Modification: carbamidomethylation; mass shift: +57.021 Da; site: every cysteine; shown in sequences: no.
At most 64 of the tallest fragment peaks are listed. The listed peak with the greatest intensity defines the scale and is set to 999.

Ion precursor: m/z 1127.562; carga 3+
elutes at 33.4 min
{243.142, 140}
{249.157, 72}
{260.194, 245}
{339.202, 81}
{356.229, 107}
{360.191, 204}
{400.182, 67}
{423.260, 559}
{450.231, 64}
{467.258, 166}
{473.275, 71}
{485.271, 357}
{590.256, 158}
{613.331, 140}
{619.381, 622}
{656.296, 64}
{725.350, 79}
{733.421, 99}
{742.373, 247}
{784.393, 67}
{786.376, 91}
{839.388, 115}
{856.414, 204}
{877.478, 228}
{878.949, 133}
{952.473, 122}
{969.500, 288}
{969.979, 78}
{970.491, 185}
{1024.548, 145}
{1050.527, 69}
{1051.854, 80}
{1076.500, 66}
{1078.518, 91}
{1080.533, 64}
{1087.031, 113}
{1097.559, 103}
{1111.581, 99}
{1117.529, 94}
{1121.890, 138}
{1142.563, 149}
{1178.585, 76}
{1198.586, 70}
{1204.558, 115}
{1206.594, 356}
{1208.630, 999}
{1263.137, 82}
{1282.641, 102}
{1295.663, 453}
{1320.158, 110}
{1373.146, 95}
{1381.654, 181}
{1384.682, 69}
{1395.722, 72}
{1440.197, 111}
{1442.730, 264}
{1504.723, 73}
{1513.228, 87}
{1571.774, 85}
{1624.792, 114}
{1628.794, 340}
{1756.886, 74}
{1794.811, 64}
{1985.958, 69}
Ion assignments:
| m/z | ion |
|---|---|
| 243.142 | b(4)(2+) |
| 260.194 | y(2) |
| 339.202 | b(3)-17 |
| 356.229 | b(3) |
| 360.191 | int PVY |
| 423.260 | y(3) |
| 467.258 | b(4)-18 |
| 473.275 | int PVYL |
| 485.271 | b(4) |
| 590.256 | int PSFGSN |
| 613.331 | b(5) |
| 619.381 | y(5) |
| 725.350 | b(6)-17 |
| 733.421 | y(6) |
| 742.373 | b(6) |
| 839.388 | b(7)-17 |
| 856.414 | b(7) |
| 877.478 | y(8) |
| 878.949 | y(16)(2+) |
| 952.473 | b(8)-17 |
| 969.500 | b(8) |
| 969.979 | b(18)(2+) |
| 1024.548 | y(9) |
| 1051.854 | y(29)(3+) |
| 1078.518 | b(20)-17(2+) |
| 1080.533 | b(10)-17 |
| 1087.031 | b(20)(2+) |
| 1097.559 | b(10) |
| 1111.581 | y(10) |
| 1121.890 | precursor-17(3+) |
| 1142.563 | y(21)(2+) |
| 1206.594 | y(23)(2+) |
| 1208.630 | y(11) |
| 1263.137 | y(24)(2+) |
| 1282.641 | b(12) |
| 1295.663 | y(12) |
| 1320.158 | y(25)(2+) |
| 1373.146 | b(26)-17(2+) |
| 1381.654 | b(26)(2+) |
| 1384.682 | y(26)(2+) |
| 1395.722 | b(13) |
| 1440.197 | y(27)-17(2+) |
| 1442.730 | y(13) |
| 1504.723 | y(28)-17(2+) |
| 1513.228 | y(28)(2+) |
| 1571.774 | y(14) |
| 1624.792 | b(15) |
| 1628.794 | y(15) |
| 1756.886 | y(16) |
| 1985.958 | y(18) |
Matches:
1. INKEQENIGAGQLNDKGEFSPSFGSNPVYLK 99%
Modifications: none
Theoretical neutral mass: 3379.6684 Da
Explained intensity: 89%
Protein: GlcNAc-binding protein A (gbpA, B6EQB6)
Residues: 273-303
Species: Aliivibrio salmonicida
Residues whose order the peaks leave open: I1-N2, G9-A10, G11-Q12, N14-D15, G24-S25, P27-V28, L30-K31

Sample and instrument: The specimen is from Aliivibrio salmonicida LFI1238. Conditions of this sample: strain: LFI1238; medium: minimal medium with 1% beta-chitin as sole carbon source; time: mid-exponential phase. Proteolysis: trypsin. Fragment spectra were generated by HCD and measured on Q Exactive.